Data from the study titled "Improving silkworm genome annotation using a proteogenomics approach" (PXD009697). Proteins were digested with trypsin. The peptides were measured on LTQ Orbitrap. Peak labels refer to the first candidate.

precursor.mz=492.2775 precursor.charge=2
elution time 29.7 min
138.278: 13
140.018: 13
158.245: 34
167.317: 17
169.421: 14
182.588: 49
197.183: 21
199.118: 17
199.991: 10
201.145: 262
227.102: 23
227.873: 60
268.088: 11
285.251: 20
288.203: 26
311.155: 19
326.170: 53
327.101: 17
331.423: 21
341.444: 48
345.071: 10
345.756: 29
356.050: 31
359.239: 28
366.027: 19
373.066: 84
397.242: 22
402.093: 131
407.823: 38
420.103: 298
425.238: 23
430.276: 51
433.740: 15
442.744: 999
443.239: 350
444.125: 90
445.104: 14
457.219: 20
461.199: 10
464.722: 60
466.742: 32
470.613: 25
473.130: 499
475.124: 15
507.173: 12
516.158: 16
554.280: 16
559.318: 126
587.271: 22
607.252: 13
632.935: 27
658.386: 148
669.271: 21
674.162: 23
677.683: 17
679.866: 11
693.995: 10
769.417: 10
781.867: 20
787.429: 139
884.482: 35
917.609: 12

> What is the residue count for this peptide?
9 amino acid residues.

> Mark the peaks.
y2: 288.203
b3: 326.170
y3: 359.239
a4: 397.242
b4: 425.238
y4: 430.276
y8-H2O^2+: 433.740
y8^2+: 442.744
b5: 554.280
y5: 559.318
y6: 658.386
y7-H2O: 769.417
y7: 787.429
y8: 884.482

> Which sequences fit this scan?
{"VPEVEAALR": 0.99}

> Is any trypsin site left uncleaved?
None.

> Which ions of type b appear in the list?
b3, b4 and b5.

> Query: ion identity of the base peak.
At m/z 442.744 the ion is y8^2+, which denotes the last 8 residues (PEVEAALR), charge 2+.

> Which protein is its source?
27 kDa glycoprotein (Q8T113), residues 40 to 48.